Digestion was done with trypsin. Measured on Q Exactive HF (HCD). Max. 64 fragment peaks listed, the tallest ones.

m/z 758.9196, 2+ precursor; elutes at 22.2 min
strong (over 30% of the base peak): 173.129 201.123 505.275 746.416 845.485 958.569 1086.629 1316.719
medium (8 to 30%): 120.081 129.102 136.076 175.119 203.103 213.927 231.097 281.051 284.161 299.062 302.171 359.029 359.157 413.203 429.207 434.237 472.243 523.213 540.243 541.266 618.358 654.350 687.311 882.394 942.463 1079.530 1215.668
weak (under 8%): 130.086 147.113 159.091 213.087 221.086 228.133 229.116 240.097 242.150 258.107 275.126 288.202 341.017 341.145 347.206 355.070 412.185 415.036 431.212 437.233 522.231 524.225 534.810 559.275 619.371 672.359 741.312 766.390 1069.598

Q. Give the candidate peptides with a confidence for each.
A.
1. TVTEQIVQLASTAR (prob. 99%)

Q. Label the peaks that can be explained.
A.
mz,ion
173.129,a2
175.119,y1
201.123,b2
203.103,int(TE-28)
213.087,int(TE-18)
228.133,int(VQ)
231.097,int(TE)
240.097,int(EQ-18)
242.150,int(QI)
258.107,int(EQ)
284.161,b3-18
302.171,b3
341.145,int(TEQ-18)
347.206,y3
359.157,int(TEQ)
413.203,b4-18
431.212,b4
434.237,y4
472.243,int(TEQI)
505.275,y5
534.810,y10-18^2
541.266,b5-18
559.275,b5
618.358,y6
654.350,b6-18
672.359,b6
746.416,y7
845.485,y8
958.569,y9
1069.598,y10-17
1086.629,y10
1215.668,y11
1316.719,y12

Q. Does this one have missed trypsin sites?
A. It has none.